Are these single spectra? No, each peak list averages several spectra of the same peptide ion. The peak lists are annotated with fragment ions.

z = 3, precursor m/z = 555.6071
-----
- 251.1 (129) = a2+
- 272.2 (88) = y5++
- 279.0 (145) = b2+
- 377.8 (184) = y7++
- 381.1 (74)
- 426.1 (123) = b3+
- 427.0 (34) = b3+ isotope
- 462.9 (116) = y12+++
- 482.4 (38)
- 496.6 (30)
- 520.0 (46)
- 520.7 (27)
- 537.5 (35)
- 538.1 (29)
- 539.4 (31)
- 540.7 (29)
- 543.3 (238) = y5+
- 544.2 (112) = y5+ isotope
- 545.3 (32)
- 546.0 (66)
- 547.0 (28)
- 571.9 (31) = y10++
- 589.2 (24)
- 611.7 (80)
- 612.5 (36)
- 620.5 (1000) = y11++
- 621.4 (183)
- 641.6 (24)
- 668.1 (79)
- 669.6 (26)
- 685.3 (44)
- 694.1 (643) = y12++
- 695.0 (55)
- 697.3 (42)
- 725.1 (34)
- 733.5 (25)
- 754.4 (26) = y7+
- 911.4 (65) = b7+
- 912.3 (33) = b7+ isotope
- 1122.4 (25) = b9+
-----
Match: DYFPKPYPNPEAAR (probable, 90%)
Modified residues: none
Formula: C78H109N19O22
Share of listed intensity explained: 73%
Cleavages seen: 5 of 13

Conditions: organism=Rattus norvegicus. MS2 fragmentation method: CID. Fragment m/z values are accurate only to about 0.5.